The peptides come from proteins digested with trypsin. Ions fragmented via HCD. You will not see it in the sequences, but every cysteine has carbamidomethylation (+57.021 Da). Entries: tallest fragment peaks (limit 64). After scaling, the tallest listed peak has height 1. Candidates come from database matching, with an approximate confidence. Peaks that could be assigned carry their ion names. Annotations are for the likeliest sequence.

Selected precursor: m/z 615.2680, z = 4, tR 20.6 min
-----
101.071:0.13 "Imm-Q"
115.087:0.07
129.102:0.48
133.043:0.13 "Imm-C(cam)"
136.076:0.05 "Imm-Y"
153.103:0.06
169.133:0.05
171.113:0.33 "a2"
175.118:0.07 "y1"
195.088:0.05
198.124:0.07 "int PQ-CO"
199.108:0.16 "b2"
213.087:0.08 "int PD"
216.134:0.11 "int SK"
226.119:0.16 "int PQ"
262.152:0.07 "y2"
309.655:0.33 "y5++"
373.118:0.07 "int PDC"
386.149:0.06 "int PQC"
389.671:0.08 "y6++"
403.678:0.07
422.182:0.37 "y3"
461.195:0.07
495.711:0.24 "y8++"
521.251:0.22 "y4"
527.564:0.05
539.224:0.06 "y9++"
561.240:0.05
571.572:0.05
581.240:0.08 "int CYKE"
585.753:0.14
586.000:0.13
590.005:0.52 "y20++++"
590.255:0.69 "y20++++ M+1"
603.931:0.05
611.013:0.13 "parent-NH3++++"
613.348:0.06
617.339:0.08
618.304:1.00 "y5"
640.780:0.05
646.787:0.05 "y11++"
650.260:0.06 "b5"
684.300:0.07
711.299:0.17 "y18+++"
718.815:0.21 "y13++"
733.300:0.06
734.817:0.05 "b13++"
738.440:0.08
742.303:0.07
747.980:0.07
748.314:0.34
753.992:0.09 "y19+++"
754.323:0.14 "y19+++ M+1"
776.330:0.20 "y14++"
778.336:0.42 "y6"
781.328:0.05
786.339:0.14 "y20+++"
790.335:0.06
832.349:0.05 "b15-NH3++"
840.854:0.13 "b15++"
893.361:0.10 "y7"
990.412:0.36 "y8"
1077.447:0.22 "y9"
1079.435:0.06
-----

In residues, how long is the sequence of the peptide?
A total of 21 residues.

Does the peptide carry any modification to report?
Negative.

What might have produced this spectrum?
TPQCYKEDGSSKSPDCPVCSR
Confidence: 99%